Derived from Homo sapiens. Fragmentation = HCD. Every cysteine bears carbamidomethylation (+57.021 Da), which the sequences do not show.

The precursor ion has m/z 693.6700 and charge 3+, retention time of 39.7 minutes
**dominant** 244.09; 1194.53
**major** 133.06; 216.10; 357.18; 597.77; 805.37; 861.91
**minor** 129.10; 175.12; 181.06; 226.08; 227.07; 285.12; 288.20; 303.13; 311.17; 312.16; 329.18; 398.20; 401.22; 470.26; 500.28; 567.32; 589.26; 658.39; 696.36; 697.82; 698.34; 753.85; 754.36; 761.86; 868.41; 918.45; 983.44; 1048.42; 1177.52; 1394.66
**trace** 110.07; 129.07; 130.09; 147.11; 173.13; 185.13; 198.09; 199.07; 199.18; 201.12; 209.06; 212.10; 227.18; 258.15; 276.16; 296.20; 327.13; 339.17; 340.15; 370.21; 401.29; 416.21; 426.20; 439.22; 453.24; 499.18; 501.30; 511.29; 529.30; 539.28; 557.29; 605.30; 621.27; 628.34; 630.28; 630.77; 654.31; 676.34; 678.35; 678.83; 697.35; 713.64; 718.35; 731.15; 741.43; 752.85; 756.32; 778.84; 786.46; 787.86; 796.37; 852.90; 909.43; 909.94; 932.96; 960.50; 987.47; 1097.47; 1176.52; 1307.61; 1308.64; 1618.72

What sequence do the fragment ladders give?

The precursor is at m/z 693.6700, its charge is 3+, and its neutral mass is 2077.988 Da.

y series | from C-terminus | start H2O + H+ (19.018):
y1 147.11: +128.09 = K
y2 276.16: +129.05 = E
y3 439.22: +163.06 = Y
y4 567.32: +128.10 = K
y5 696.36: +129.04 = E
y7 868.41: +172.05 = possibly D + G (order not shown)
y8 983.44: +115.03 = D
y9 1097.47: +114.03 = N
y10 1194.53: +97.06 = P
y11 1307.61: +113.08 = L/I
y12 1394.66: +87.05 = S
What is left from the last y ion to MH+: 684.34 = a stretch of undetermined residues

From the N-terminus, the b series, with one proton (1.007) as its origin:
b2 244.09: +243.08 = possibly D + Q, or E + N, or G + W (order not shown)
b3 357.18: +113.09 = L/I
b4 470.26: +113.08 = L/I

b 470.26 plus y 1394.66 differs from the neutral mass plus two protons by 215.08 = possibly N + T, or Q + S (order not shown)

These singly charged ions give only part of the sequence: [243.08]LL[215.08]SLPND[172.05]EKYEK. L is written for L/I.

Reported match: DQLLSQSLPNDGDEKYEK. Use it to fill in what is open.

- DQ: calculated 243.086, observed 243.08
- SQ: calculated 215.091, observed 215.08
- GD: calculated 172.048, observed 172.05
Total: 2077.980 Da calculated, 2077.988 Da from the precursor.

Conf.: 99%
Interpreted peaks:
129.10 y1-H2O
130.09 y1-NH3
147.11 y1
173.13 internal LS-CO
199.18 internal LL-CO
201.12 internal LS
212.10 internal PN
216.10 a2
226.08 b2-H2O
227.07 b2-NH3
227.18 internal LL
244.09 b2
258.15 y2-H2O
276.16 y2
285.12 internal SQS-H2O
303.13 internal SQS
327.13 internal PND
329.18 a3
339.17 b3-H2O
340.15 b3-NH3
357.18 b3
416.21 internal LSQS
426.20 y7-NH3++
439.22 y3
453.24 b4-NH3
470.26 b4
539.28 b5-H2O
567.32 y4
589.26 y10-NH3++
597.77 y10++
654.31 y11++
678.35 y5-H2O
696.36 y5
697.82 y12++
752.85 y13-H2O++
761.86 y13++
796.37 y14-H2O++
805.37 y14++
861.91 y15++
868.41 y7
909.94 y16-NH3++
918.45 y16++
983.44 y8
1097.47 y9
1176.52 y10-H2O
1194.53 y10
1307.61 y11
1394.66 y12